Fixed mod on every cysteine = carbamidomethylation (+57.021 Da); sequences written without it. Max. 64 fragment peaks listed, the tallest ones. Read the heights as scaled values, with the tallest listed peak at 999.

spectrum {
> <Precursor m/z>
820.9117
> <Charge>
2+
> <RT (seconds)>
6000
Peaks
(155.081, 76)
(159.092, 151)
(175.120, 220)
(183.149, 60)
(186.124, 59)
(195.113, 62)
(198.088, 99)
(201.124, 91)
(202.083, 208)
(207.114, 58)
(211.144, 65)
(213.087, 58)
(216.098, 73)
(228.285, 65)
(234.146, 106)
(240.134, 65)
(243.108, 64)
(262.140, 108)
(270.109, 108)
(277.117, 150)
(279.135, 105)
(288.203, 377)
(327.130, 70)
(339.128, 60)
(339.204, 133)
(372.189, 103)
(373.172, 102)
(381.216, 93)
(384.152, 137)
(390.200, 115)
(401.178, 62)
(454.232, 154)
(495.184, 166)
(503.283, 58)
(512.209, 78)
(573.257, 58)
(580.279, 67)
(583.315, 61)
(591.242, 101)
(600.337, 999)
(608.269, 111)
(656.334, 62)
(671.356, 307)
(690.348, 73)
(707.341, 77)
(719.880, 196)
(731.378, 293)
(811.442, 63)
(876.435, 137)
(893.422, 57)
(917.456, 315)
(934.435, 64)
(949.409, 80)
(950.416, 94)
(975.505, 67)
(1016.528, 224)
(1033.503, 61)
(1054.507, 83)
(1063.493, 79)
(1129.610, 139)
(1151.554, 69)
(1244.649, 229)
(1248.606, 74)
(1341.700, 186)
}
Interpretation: GPDNQLVWMPLQDK, 99%
Chemical formula: C73H113N19O22S | Theoretical neutral mass: 1639.8028 Da | Explained intensity: 50% | Bonds covered: 11 of 13 | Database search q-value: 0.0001 | Source protein: Nucleoporin Nup43 (A0A8R1WGT8) | Residues: 297-310 | Organism: Bombyx mori
Marked peaks:
b2: 155.08
imm(W): 159.09
internal-PL-CO: 183.15
internal-PL: 211.14
internal-PD: 213.09
internal-NQ: 243.11
y2: 262.14
b3: 270.11
internal-PDN: 327.13
internal-PLQ: 339.20
y3-H2O: 372.19
y3-NH3: 373.17
b4: 384.15
y3: 390.20
internal-PLQD: 454.23
b5-NH3: 495.18
y4: 503.28
b5: 512.21
y5-NH3: 583.32
y5: 600.34
b6-NH3: 608.27
b7-NH3: 707.34
y6: 731.38
b8-NH3: 893.42
y7: 917.46
y8: 1016.53
y9: 1129.61

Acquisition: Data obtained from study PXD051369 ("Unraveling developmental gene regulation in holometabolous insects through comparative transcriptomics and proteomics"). The biological source of the sample is Bombyx mori. Sample conditions: material: whole animal; time: egg, freshly laid (white); stage: egg. The digesting enzyme was trypsin. Data were collected with HCD fragmentation on Orbitrap Exploris 480.